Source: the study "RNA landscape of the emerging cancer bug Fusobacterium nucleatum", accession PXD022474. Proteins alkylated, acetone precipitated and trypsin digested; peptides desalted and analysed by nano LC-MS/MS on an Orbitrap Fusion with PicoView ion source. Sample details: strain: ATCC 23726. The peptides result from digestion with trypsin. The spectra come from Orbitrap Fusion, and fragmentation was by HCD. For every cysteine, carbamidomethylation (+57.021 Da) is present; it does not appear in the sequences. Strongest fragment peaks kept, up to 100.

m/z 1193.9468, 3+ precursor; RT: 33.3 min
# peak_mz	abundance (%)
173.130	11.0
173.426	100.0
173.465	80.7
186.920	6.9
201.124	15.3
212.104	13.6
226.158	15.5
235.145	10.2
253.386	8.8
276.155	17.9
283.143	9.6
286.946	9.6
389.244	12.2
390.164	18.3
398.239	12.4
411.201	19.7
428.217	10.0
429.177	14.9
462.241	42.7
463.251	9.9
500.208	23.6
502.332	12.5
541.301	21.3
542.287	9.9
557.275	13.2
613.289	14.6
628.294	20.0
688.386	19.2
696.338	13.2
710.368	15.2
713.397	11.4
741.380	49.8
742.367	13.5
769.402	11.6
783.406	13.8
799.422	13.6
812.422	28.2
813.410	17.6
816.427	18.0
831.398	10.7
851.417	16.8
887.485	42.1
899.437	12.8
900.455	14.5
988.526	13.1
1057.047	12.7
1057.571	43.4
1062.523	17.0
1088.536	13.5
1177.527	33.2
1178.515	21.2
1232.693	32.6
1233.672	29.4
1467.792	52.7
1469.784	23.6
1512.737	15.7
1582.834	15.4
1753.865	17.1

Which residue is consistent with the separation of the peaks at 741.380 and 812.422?
Spacing 71.042 -> alanine (A), residue mass 71.037.

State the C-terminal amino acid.
Lysine (K).

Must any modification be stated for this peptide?
None.

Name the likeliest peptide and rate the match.
KPSDEAIASYDKLFYVGIDPNAQGIAQGELIEK - confident

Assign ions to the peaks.
y2	276.155
y3	389.244
y4	502.332
y6	688.386
y8	887.485
y10	1057.571
y14	1467.792
y15	1582.834
b2	226.158
b4	428.217
b6	628.294
b7	741.380
b8	812.422
b9	899.437
b10	1062.523
b11	1177.527
b14^2	783.406
b19^2	1057.047
y7-NH3	799.422
int PNA	283.143
int PNAQ	411.201
int PSDEAI	613.289

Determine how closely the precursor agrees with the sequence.
The calculated m/z comes out at 1193.9454, for an error of +1.2 ppm.

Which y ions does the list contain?
y2, y3, y4, y6, y8, y10, y14 and y15.

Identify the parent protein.
D-galactose/methyl-galactoside binding periplasmic protein MglB (mglB, D5RD12), residues 128 to 160.